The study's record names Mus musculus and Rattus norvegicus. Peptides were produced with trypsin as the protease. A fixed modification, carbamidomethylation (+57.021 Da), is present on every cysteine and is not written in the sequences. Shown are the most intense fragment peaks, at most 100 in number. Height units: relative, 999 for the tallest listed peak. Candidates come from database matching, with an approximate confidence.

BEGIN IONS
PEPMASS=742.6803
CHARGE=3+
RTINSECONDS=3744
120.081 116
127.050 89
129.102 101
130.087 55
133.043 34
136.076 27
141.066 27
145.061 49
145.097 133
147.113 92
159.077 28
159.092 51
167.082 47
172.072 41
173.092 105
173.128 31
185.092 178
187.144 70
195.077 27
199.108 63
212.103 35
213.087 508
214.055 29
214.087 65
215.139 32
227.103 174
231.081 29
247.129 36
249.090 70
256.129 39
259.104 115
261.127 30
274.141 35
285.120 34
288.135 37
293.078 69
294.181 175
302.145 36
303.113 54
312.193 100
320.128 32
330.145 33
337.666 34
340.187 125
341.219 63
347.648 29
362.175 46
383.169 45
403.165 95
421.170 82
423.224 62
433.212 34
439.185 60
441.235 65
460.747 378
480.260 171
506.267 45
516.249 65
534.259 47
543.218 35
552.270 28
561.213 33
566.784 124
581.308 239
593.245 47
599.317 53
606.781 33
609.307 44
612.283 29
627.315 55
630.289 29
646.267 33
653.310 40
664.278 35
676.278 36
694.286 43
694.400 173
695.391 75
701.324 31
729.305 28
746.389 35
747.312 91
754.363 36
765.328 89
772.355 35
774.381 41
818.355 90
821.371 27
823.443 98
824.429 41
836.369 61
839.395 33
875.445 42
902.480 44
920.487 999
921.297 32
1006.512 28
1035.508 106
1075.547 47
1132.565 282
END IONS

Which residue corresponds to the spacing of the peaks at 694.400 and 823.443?
Gap of 129.043 observed, consistent with residue mass 129.043 for glutamate (E).

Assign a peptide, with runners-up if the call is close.
TATM(ox)LCAASGNPDPEITWFK
Assignment confidence: 0.99
Next best: nothing close

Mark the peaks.
120.081 = immonium F; 127.050 = internal SG-H2O; 129.102 = y1-H2O; 130.087 = y1-NH3; 133.043 = immonium C(cam); 141.066 = internal AS-H2O; 145.061 = internal SG; 145.097 = a2; 147.113 = y1; 159.077 = internal AS; 159.092 = immonium W; 172.072 = internal GN; 173.092 = b2; 185.092 = internal PD-CO; 187.144 = internal IT-CO; 199.108 = internal PE-CO; 212.103 = internal NP; 213.087 = internal PD; 215.139 = internal IT; 227.103 = internal PE; 231.081 = internal TM(ox)-H2O; 249.090 = internal TM(ox); 256.129 = b3-H2O; 259.104 = internal SGN; 261.127 = internal M(ox)L; 274.141 = b3; 288.135 = internal TW; 294.181 = y2; 303.113 = internal CAA; 320.128 = internal ATM(ox); 340.187 = internal PEI; 362.175 = internal TM(ox)L; 403.165 = b4-H2O; 421.170 = b4; 433.212 = internal ATM(ox)L; 439.185 = internal PDPE; 441.235 = internal PEIT; 460.747 = y7++; 480.260 = y3; 506.267 = a5; 516.249 = b5-H2O; 534.259 = b5; 552.270 = internal PDPEI; 566.784 = y9++; 581.308 = y4; 627.315 = internal PEITW; 630.289 = b6-CH4SO; 653.310 = internal PDPEIT; 676.278 = b6-H2O; 694.286 = b6; 694.400 = y5; 701.324 = b7-CH4SO; 747.312 = b7-H2O; 765.328 = b7; 774.381 = internal PEITWF; 818.355 = b8-H2O; 823.443 = y6; 836.369 = b8; 902.480 = y7-H2O; 920.487 = y7; 1035.508 = y8; 1132.565 = y9